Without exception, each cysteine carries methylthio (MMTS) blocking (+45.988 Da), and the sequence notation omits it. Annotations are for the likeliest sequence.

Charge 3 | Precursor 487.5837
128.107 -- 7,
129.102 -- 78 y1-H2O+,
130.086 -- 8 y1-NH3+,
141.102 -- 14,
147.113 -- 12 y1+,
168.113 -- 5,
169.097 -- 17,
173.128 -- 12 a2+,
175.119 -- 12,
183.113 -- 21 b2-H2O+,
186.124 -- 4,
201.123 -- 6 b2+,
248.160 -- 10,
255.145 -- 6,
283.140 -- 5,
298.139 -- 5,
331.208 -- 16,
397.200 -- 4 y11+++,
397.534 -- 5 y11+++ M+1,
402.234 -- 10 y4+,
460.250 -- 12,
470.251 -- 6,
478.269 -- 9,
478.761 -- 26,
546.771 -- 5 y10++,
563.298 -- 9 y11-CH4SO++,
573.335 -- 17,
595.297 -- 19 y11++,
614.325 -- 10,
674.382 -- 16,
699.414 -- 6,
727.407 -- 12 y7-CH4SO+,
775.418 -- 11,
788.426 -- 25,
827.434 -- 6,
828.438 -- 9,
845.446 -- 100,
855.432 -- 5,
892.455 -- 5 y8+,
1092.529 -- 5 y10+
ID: VTAPAETM(+15.99)NKPSAK
Chance of being right: 90%
Competing matches: none found
Modified residues: oxidation on M8
Elemental formula: C61H105N17O22S
Share of listed intensity explained: 37%

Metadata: Derived from Marchantia polymorpha. Cleavage enzyme: trypsin. Acquisition details: instrument Orbitrap Exploris 480, fragmentation HCD.